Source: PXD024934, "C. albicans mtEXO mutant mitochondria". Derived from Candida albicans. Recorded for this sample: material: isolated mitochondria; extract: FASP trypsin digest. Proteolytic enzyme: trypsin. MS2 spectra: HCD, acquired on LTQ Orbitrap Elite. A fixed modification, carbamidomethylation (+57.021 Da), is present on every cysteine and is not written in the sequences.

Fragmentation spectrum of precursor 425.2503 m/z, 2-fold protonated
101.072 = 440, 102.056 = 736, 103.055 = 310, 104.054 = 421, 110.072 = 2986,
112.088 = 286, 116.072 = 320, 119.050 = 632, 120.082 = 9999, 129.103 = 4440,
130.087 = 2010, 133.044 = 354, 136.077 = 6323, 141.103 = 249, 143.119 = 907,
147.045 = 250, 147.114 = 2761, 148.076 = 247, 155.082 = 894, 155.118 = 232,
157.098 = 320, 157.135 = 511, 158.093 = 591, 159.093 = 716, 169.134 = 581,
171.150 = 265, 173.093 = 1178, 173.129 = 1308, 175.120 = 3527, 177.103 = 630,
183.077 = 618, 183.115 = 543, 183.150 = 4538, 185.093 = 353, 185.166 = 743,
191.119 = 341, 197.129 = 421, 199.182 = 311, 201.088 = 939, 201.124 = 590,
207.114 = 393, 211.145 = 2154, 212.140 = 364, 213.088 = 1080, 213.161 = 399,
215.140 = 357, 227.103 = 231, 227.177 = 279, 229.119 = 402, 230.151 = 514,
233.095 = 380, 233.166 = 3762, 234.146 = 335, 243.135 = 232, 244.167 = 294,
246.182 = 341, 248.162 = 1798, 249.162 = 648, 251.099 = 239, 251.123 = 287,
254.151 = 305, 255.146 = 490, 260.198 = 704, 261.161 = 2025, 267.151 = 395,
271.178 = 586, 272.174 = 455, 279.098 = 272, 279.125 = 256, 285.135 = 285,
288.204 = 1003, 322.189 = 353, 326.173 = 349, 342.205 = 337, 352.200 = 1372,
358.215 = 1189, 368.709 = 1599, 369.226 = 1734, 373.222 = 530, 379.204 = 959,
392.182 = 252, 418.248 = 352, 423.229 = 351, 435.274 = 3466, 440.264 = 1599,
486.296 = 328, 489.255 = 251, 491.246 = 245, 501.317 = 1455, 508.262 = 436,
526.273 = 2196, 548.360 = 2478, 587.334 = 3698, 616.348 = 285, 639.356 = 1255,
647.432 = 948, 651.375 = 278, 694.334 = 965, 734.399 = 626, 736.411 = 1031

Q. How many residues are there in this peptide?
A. Peptide length = 7 residues.

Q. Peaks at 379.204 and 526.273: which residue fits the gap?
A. Peak-to-peak difference 147.069; matches phenylalanine (F), residue mass 147.068.

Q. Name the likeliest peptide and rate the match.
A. LPIFMTK (99%)

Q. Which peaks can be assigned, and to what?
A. 147.114 -> y1, 248.162 -> y2, 379.204 -> y3, 526.273 -> y4, 639.356 -> y5, 736.411 -> y6, 368.709 -> y6++, 211.145 -> b2, 129.103 -> y1-H2O, 130.087 -> y1-NH3, 230.151 -> y2-H2O, 508.262 -> y4-H2O, 183.150 -> a2, 358.215 -> internal PIF, 489.255 -> internal PIFM, 104.054 -> immonium M, 120.082 -> immonium F
Apparently also in the isolation window: LFFAPPR (2+), giving 175.120 -> y1, 261.161 -> b2, 272.174 -> y2, 369.226 -> y3, 440.264 -> y4, 587.334 -> y5, 734.399 -> y6